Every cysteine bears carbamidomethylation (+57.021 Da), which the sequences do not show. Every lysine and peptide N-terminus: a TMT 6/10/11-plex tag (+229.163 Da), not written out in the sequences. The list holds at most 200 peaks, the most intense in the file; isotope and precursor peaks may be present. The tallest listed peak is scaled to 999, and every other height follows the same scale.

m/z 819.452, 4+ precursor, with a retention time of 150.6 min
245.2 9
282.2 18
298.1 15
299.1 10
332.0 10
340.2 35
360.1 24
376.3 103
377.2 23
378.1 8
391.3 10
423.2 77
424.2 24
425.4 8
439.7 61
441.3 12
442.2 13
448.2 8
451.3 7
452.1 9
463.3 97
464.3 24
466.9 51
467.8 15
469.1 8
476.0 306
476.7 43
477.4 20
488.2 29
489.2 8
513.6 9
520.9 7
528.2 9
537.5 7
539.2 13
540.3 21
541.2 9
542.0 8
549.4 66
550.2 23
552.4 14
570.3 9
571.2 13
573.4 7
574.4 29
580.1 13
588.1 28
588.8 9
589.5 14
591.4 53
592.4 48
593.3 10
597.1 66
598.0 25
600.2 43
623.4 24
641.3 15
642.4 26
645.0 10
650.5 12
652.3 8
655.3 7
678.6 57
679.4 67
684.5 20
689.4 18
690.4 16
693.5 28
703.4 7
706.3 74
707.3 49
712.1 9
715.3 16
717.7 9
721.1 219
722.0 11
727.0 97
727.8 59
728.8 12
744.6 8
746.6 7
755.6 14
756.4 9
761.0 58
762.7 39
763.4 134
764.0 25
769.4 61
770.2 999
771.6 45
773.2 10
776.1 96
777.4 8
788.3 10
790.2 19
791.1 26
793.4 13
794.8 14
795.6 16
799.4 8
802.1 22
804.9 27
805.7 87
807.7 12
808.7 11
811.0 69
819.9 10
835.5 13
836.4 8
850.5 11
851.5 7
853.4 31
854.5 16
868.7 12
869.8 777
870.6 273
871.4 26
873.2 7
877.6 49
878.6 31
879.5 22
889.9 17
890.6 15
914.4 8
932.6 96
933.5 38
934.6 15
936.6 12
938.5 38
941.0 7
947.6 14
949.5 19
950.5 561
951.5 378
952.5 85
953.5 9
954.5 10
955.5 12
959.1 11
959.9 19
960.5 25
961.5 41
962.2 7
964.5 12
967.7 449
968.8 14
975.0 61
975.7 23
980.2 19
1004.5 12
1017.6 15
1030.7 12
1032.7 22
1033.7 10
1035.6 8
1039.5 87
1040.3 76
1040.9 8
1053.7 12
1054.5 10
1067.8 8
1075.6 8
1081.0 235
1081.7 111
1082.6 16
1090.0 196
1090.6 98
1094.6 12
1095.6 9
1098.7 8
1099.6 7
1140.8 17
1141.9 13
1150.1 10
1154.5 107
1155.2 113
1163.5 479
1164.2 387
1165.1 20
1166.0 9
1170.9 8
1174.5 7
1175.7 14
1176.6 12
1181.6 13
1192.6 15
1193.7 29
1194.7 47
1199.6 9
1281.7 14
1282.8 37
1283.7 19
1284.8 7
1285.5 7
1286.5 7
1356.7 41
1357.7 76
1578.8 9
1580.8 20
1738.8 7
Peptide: VILAEFDYKAEPLETFPFDQSK (98%)
Molecular formula: C146[13C]12H239N28[15N]3O43; Calculated mass: 3273.7782 Da; Matched intensity: 38%; Bonds covered: 8 of 21; Measured neutral mass: 3273.779 Da; Order not fixed by the main ion series: V1-P12, L13-T15
Interpreted peaks: 376.3 is y1 | 377.2 is y1 isotope | 463.3 is y2 | 464.3 is y2 isotope | 476.0 is y6++ | 549.4 is y7++ | 574.4 is y3-NH3 | 591.4 is y3 | 706.3 is y4 | 721.1 is y10++ | 853.4 is y5 | 854.5 is y5 isotope | 869.8 is b11++ or y13++ | 932.6 is y6-H2O | 950.5 is y6 | 951.5 is y6 isotope | 1081.0 is b15-H2O++ or b15-NH3++ | 1090.0 is b15++ | 1154.5 is b16-H2O++ or b16-NH3++ | 1163.5 is b16++

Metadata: Taxon: Homo sapiens. Sample details: fraction: 18. Proteolysis was carried out with trypsin. Mass spectrometer Orbitrap Fusion Lumos, fragmentation CID. Fragment m/z values are accurate only to about 0.5.